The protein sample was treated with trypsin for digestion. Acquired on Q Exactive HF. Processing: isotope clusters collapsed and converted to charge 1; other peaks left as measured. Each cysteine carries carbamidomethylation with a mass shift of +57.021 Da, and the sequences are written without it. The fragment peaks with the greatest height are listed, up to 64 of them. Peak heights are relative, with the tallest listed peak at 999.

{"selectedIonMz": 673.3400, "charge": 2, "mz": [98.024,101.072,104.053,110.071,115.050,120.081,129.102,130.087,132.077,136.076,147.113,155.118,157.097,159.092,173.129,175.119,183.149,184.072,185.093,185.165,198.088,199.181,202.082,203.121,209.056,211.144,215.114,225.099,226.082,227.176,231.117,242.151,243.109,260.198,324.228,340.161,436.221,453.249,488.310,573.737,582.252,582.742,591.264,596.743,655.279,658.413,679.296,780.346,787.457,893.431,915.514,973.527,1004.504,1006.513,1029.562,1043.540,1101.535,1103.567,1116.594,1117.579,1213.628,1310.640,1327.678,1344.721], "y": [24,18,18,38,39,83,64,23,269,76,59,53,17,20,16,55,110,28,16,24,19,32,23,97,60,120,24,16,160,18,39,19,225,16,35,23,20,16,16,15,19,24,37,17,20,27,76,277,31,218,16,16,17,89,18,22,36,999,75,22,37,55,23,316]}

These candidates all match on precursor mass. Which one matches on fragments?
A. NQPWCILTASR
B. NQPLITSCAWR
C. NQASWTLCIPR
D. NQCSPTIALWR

Choose B, NQPLITSCAWR.

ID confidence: 99%
Interpreted peaks: 1103.567: y9+ | 780.346: y6+ | 243.109: b2+ | 893.431: y7+ | 226.082: b2-NH3+ | 211.144: internal PL | 183.149: internal PL-CO | 1006.513: y8+ | 679.296: y5+ | 175.119: y1+ | 324.228: internal PLI | 199.181: internal LI-CO | 215.114: a2+ | 340.161: b3+ | 159.092: imm(W) | 436.221: b4-NH3+ | 227.176: internal LI | 101.072: imm(Q) | 225.099: b2-H2O+ | 453.249: b4+